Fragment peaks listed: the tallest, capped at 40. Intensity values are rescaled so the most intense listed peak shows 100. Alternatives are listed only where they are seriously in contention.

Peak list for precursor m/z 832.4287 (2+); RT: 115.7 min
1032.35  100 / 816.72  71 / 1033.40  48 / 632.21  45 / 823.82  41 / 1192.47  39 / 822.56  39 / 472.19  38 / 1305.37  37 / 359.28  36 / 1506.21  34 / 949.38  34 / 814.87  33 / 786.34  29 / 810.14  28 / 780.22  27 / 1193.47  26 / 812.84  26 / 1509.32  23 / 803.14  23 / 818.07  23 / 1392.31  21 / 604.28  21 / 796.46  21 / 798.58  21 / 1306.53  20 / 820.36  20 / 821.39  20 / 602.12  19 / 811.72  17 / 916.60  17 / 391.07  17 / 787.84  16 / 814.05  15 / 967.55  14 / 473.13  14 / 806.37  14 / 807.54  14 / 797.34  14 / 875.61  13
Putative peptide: [TMT6plex]-ELC[Carbamidomethyl]PGYIGLC[Carbamidomethyl]PR (confident)
PTMs: a TMT 6/10/11-plex tag on the N-terminus, carbamidomethylation on C3 and carbamidomethylation on C10
Molecular formula: C70[13C]4H119N18[15N]O20S2
Calculated mass: 1662.8425 Da
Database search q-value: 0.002
Protein's organism: Mus musculus
Fragment ions: {"b1+": 359.28, "b2+": 472.19, "b2+ isotope": 473.13, "y5+": 602.12, "a3+": 604.28, "b3+": 632.21, "b5+": 786.34, "precursor-H2O++": 823.82, "b6+": 949.38, "y9+": 1032.35, "y9+ isotope": 1033.40, "y10+": 1192.47, "y10+ isotope": 1193.47, "y11+": 1305.37, "y11+ isotope": 1306.53}

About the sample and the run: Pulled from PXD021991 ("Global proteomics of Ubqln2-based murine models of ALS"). The study covers Homo sapiens and Mus musculus. Sample details: material: hippocampus; tmt channels: Ubqln2 knockout and wild type littermates mixed; method: TMT10-plex SPS-MS3, Orbitrap Fusion; fraction: 8. Protease used: trypsin. Fragmentation | CID. Low-resolution MS/MS; allow 0.5 m/z on fragment masses.